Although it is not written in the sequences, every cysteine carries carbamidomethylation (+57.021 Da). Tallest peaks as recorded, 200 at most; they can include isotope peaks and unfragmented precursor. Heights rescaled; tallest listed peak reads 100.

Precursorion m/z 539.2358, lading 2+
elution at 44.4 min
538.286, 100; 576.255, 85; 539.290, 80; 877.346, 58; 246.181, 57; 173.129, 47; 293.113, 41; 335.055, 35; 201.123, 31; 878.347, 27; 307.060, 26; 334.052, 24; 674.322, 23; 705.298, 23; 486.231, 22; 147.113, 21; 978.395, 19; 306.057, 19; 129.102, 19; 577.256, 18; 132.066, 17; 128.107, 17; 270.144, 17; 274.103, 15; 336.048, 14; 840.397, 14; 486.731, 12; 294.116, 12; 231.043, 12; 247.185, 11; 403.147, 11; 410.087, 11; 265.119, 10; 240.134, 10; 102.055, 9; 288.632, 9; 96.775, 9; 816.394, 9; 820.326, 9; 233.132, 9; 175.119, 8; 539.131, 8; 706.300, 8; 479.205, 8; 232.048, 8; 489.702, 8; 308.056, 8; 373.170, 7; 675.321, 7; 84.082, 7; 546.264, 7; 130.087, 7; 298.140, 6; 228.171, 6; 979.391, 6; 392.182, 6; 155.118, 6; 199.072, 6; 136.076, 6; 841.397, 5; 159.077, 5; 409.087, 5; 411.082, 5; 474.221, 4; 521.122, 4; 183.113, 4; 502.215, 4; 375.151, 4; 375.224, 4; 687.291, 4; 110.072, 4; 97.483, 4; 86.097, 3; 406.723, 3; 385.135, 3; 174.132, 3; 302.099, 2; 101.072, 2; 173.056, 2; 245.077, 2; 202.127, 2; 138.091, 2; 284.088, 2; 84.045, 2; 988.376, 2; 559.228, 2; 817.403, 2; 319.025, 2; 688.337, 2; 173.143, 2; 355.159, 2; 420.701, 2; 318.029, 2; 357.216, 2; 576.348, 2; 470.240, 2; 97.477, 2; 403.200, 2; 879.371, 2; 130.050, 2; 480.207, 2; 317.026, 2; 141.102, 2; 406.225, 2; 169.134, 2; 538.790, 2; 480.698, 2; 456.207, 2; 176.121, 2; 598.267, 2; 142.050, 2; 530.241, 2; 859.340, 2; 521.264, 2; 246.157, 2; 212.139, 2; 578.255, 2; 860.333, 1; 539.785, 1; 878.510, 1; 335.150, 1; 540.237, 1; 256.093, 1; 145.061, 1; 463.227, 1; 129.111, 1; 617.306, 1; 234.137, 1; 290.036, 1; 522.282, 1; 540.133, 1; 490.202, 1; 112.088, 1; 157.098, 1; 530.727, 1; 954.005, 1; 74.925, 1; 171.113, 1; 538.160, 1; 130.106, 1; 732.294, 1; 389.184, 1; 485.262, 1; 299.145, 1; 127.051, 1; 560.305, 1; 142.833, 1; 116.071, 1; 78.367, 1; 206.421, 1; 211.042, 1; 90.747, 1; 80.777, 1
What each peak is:
576.255  y5
877.346  y8
173.129  a2
201.123  b2
878.347  y8 13C
705.298  y6
978.395  y9
577.256  y5 13C
274.103  int(TGD)
403.147  int(TGDE)
240.134  b3-H2O
102.055  E immonium
288.632  y5++
820.326  y7
175.119  y1
706.300  y6 13C
479.205  y4
489.702  y9++
373.170  b4
979.391  y9 13C
474.221  a5
183.113  b2-H2O
502.215  b5
687.291  y6-H2O
174.132  a2 13C
302.099  int(GDE)
202.127  b2 13C
284.088  int(GDE-H2O)
84.045  E-H2O immonium
559.228  y5-NH3
355.159  b4-H2O
480.207  y4 13C
480.698  y9-H2O++
176.121  y1 13C
859.340  y8-H2O
578.255  y5 13C2
335.150  y2
256.093  int(TGD-H2O)
490.202  y9++ 13C
112.088  R-NH3 immonium
530.727  precursor-NH3++
Interpretation: VTGDEPGSCR
Reliability: confident, 99%
Mass error: +1.3 ppm
Backbone bonds with an ion: 8 of 9
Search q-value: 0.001
Neutral mass: 1076.457 Da
Order taken from the database: G7-S8

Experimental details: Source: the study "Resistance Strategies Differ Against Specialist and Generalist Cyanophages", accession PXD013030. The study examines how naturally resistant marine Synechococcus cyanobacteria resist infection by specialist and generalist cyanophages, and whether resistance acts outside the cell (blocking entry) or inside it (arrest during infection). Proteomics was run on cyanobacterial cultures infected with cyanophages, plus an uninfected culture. Experimental condition: organism: Synechococcus; treatment: cyanophage infection. The proteins underwent trypsin digestion. Recorded with HCD fragmentation (instrument: Q Exactive).